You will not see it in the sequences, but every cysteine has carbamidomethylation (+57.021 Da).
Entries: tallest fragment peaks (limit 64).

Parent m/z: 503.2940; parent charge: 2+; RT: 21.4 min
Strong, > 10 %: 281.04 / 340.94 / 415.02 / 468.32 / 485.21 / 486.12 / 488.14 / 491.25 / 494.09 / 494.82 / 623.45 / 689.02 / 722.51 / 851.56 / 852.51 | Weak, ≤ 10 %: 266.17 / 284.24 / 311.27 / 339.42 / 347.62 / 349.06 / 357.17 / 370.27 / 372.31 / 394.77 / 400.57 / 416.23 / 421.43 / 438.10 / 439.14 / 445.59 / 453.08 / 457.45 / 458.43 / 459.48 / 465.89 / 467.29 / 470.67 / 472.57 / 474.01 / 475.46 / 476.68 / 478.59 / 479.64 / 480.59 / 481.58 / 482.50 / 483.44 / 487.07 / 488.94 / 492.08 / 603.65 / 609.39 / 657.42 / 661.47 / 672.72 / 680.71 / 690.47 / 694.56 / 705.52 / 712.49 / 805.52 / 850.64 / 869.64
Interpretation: SLR(+10)QNLEK(+8)
Chance of being right: 0.99
PTMs: a heavy SILAC label on R3 and a heavy SILAC label on K8
Chemical formula: C29[13C]12H74N8[15N]6O14
Monoisotopic mass: 1004.5734 Da
Matched intensity: 28%
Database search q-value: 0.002
Precursor neutral mass: 1004.573 Da
Order taken from the database: S1-L2, R3-N5
Identified fragments:
| m/z | ion |
|---|---|
| 284.24 | y2 |
| 805.52 | y6 |
| 609.39 | b5 |
| 722.51 | b6 |
| 851.56 | b7 |
| 266.17 | y2-H2O |
| 705.52 | b6-NH3 |
| 339.42 | a3 |
| 494.09 | precursor-H2O^2 |
| 852.51 | b7+i |

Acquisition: The sample under study is from Staphylococcus aureus subsp. aureus str. Newman. Protein cleavage by trypsin. The data were collected using CID fragmentation. Fragment masses are of low resolution, good to about 0.5 m/z.